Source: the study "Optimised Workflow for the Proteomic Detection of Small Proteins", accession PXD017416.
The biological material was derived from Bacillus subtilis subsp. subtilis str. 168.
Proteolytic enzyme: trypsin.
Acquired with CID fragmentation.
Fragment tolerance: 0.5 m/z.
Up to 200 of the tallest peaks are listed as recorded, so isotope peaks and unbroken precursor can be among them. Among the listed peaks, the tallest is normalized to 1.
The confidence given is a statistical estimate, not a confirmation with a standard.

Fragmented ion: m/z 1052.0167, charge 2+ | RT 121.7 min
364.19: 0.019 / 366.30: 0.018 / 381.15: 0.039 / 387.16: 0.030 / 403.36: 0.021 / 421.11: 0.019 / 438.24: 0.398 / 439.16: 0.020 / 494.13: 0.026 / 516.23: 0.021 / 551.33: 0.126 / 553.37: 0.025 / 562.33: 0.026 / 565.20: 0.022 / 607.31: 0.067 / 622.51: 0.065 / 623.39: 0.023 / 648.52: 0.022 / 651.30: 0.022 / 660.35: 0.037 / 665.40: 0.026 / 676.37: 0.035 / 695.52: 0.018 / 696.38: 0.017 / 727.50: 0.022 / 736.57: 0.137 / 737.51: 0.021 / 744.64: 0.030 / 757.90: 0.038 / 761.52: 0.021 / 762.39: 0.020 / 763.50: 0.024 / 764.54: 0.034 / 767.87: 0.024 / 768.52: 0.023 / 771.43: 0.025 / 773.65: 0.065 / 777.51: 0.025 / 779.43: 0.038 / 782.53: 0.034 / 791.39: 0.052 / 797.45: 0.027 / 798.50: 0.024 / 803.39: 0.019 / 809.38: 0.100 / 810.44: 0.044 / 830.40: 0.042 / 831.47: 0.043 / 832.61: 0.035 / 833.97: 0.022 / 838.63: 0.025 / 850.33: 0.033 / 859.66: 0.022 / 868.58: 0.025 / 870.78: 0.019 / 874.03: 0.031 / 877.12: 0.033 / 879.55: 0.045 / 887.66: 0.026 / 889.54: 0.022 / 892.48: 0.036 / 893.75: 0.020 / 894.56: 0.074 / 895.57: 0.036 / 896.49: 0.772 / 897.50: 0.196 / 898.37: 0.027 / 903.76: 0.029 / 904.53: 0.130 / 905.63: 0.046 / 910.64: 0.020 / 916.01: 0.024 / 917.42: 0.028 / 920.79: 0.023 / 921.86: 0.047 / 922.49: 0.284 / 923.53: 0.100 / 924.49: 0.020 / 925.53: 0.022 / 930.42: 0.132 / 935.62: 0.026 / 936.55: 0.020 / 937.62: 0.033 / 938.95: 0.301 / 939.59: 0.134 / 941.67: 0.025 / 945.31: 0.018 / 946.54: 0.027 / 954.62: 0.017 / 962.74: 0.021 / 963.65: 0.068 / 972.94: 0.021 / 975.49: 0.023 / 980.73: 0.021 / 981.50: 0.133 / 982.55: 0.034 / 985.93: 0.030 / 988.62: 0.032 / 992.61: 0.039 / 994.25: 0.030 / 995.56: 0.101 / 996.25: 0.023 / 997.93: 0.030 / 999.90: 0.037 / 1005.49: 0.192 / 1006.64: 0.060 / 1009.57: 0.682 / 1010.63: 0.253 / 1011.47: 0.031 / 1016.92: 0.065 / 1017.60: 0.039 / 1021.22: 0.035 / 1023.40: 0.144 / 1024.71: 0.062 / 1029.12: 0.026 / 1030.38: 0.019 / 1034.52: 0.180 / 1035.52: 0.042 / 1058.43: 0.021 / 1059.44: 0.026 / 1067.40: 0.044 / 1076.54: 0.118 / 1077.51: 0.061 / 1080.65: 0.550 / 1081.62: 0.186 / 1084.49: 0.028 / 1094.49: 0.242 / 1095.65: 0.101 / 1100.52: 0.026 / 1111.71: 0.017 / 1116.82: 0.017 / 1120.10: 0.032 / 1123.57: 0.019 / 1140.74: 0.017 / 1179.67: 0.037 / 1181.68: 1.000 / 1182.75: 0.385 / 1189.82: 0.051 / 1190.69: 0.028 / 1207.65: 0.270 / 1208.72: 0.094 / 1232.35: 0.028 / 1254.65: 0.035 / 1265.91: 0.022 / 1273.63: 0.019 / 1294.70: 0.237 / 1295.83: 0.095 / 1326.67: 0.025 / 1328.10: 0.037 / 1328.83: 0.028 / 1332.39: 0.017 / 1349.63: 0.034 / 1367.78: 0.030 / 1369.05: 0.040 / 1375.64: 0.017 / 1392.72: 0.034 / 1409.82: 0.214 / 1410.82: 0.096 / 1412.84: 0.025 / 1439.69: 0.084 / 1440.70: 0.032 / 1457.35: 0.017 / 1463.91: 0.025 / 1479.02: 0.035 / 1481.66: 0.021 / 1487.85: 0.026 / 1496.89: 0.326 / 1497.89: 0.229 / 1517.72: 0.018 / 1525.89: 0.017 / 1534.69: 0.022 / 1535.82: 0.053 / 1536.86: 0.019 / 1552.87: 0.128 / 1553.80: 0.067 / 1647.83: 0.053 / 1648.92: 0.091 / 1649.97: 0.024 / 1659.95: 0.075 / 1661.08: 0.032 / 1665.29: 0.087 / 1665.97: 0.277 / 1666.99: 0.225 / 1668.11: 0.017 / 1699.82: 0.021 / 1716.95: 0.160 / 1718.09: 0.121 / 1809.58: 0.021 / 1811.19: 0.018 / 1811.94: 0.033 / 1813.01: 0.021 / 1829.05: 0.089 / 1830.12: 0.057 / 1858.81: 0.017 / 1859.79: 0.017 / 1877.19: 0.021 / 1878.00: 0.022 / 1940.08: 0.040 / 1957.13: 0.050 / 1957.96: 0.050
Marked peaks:
m/z 438.24: y3 +YQK
m/z 551.33: y4 +I
m/z 622.51: y5 +A
m/z 736.57: y6 +N
m/z 896.49: y7 +C[+57.0215]
m/z 1009.57: y8 +L
m/z 1080.65: y9 +A
m/z 1181.68: y10 +T
m/z 1294.70: y11 +I
m/z 1409.82: y12 +D
m/z 1496.89: y13 +S
m/z 1659.95: y14 +Y
m/z 1716.95: y15 +G
m/z 938.95: y16 2+ +C[+57.0215]
m/z 387.16: b3 +ILC[+57.0215]
m/z 607.31: b5 +GY
m/z 809.38: b7 +SD
m/z 922.49: b8 +I
m/z 1023.40: b9 +T
m/z 1094.49: b10 +A
m/z 1207.65: b11 +L
m/z 1367.78: b12 +C[+57.0215]
m/z 1481.66: b13 +N
m/z 1552.87: b14 +A
m/z 1665.97: b15 +I
m/z 1829.05: b16 +Y
m/z 1392.72: y12-NH3
m/z 1699.82: y15-NH3
m/z 676.37: b6-H2O
m/z 791.39: b7-H2O
m/z 904.53: b8-H2O
m/z 1005.49: b9-H2O
m/z 1076.54: b10-H2O
m/z 1349.63: b12-H2O
m/z 1534.69: b14-H2O
m/z 1535.82: b14-NH3
m/z 1647.83: b15-H2O
m/z 1648.92: b15-NH3
m/z 1811.94: b16-NH3
m/z 894.56: a8
m/z 995.56: y17 2+ or a9
m/z 439.16: y3 13C
m/z 623.39: y5 13C
m/z 737.51: y6 13C
m/z 810.44: b7 13C
m/z 897.50: y7 13C
m/z 905.63: b8-H2O 13C
m/z 923.53: b8 13C
m/z 1006.64: b9-H2O 13C
m/z 1010.63: y8 13C
m/z 1077.51: b10-H2O 13C
m/z 1081.62: y9 13C
m/z 1095.65: b10 13C
m/z 1182.75: y10 13C
m/z 1208.72: b11 13C
m/z 1295.83: y11 13C
m/z 1410.82: y12 13C
m/z 1497.89: y13 13C
m/z 1536.86: b14-NH3 13C
m/z 1553.80: b14 13C
m/z 1649.97: b15-NH3 13C
m/z 1661.08: y14 13C
m/z 1666.99: b15 13C
m/z 1718.09: y15 13C
m/z 1813.01: b16-NH3 13C
m/z 1830.12: b16 13C
Possible peptides:
* ILC[+57.0215]GYSDITALC[+57.0215]NAIYQK, very high, 99%
Chemical formula: C92H147N23O29S2 | Calculated monoisotopic mass: 2102.0176 Da | Precursor mass error: +0.6 ppm | Explained intensity: 70% | Organism: Bacillus subtilis | Precursor neutral mass: 2102.019 Da